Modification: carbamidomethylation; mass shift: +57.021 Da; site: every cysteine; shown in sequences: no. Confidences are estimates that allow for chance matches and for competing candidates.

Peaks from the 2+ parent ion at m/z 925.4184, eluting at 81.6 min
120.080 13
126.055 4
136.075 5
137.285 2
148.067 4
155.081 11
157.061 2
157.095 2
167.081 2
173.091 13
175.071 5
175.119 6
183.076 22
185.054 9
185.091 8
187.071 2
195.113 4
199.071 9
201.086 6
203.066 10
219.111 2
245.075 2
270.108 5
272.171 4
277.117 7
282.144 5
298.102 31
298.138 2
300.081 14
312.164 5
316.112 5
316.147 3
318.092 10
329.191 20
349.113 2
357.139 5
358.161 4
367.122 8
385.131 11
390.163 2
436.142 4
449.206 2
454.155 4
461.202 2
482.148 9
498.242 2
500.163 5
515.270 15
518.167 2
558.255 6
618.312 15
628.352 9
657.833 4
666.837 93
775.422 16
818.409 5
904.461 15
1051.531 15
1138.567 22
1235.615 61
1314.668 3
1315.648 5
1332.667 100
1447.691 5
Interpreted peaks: 1332.667 -> y_11 | 666.837 -> y_11++ | 1235.615 -> y_10 | 298.102 -> b_3-H2O | 1138.567 -> y_9 | 183.076 -> b_2-H2O | 329.191 -> y_3 | 775.422 -> y_6 | 515.270 -> y_4 | 904.461 -> y_7 | 1051.531 -> y_8 | 618.312 -> y_10++ | 300.081 -> int(N(deam)SD-H2O) | 120.080 -> imm. F | 173.091 -> a_2 | 385.131 -> b_4-H2O | 155.081 -> int(GP) | 318.092 -> int(N(deam)SD) | 203.066 -> int(N(deam)S) | 628.352 -> y_5 | 185.054 -> int(N(deam)S-H2O) | 185.091 -> int(PS) | 277.117 -> int(FE) | 558.255 -> int(PPSFE) | 201.086 -> b_2 | 175.119 -> y_1 | 282.144 -> int(PPS) | 316.112 -> b_3 | 312.164 -> y_3-NH3 | 500.163 -> b_5-H2O | 1447.691 -> y_12 | 175.071 -> int(N(deam)S-CO) | 1315.648 -> y_11-NH3 | 272.171 -> y_2 | 195.113 -> int(PP) | 657.833 -> y_11-H2O++ | 1314.668 -> y_11-H2O | 187.071 -> int(AN(deam)) | 167.081 -> int(PS-H2O) | 157.095 -> int(PS-CO) | 518.167 -> b_5 | 461.202 -> int(PSFE) | 498.242 -> y_4-NH3
Putative peptide: EAN(deam)SDPPSFEFLWGPR [99%]
Modified residues: deamidation on N3 | Chemical formula: C85H116N20O27 | Theoretical neutral mass: 1848.8319 Da | Matched intensity: 88% | Backbone bonds with an ion: 14 of 15 | From protein: Melanoma-associated antigen B4 (Mageb4, A2A9R3) | Organism: Mus musculus | Observed mass: 1848.822 Da | Residues the ladder does not order: E1-A2

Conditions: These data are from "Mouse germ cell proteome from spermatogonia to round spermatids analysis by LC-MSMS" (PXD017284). Sampled organism(s): Mus musculus. Digestion of the proteins employed trypsin. Fragmentation: HCD; instrument: Q Exactive HF.